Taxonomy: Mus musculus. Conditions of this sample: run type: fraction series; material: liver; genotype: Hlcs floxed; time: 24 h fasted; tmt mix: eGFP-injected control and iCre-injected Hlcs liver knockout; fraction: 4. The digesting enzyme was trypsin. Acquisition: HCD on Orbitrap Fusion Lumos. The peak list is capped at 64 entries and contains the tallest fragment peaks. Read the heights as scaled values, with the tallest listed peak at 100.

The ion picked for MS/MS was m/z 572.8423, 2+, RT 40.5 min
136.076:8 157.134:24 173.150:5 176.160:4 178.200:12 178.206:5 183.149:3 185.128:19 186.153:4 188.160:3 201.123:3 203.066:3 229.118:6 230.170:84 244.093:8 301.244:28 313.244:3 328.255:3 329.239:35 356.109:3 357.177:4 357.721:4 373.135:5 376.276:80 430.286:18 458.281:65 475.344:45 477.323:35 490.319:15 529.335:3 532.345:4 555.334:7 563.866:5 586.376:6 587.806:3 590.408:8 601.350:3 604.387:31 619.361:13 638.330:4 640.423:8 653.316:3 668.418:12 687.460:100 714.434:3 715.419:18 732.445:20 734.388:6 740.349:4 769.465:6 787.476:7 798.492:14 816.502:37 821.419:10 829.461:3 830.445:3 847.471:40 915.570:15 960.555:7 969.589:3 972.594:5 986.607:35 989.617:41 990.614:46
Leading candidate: ALIDQEVK[TMT6plex]
Certainty: very high
Other possibilities: none found
Mods: a TMT 6/10/11-plex tag on K8; Precursor error: -0.2 ppm; Explained intensity: 37%; Cleavages seen: 6 of 7; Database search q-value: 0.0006; Protein: Acyl-protein thioesterase 1 (Lypla1, P97823); Taxon: Mus musculus; Observed mass: 1143.670 Da
Ions assigned:
136.076 8 ?
157.134 24 a2
173.150 5 ?
176.160 4 ?
178.200 12 ?
178.206 5 ?
183.149 3 ?
185.128 19 b2
186.153 4 ?
188.160 3 ?
201.123 3 ?
203.066 3 ?
229.118 6 ?
230.170 84 cleaved tag
244.093 8 ?
301.244 28 ?
313.244 3 ?
328.255 3 ?
329.239 35 ?
356.109 3 ?
357.177 4 internal IDQ
357.721 4 y4-H2O++
373.135 5 internal DQE
376.276 80 y1
430.286 18 ?
458.281 65 ?
475.344 45 y2
477.323 35 ?
490.319 15 ?
529.335 3 ?
532.345 4 ?
555.334 7 ?
563.866 5 ?
586.376 6 y3-H2O
587.806 3 ?
590.408 8 ?
601.350 3 ?
604.387 31 y3
619.361 13 ?
638.330 4 ?
640.423 8 ?
653.316 3 b6-NH3
668.418 12 ?
687.460 100 ?
714.434 3 y4-H2O
715.419 18 y4-NH3
732.445 20 y4
734.388 6 ?
740.349 4 ?
769.465 6 ?
787.476 7 ?
798.492 14 ?
816.502 37 ?
821.419 10 ?
829.461 3 y5-H2O
830.445 3 y5-NH3
847.471 40 y5
915.570 15 ?
960.555 7 y6
969.589 3 ?
972.594 5 ?
986.607 35 ?
989.617 41 ?
990.614 46 ?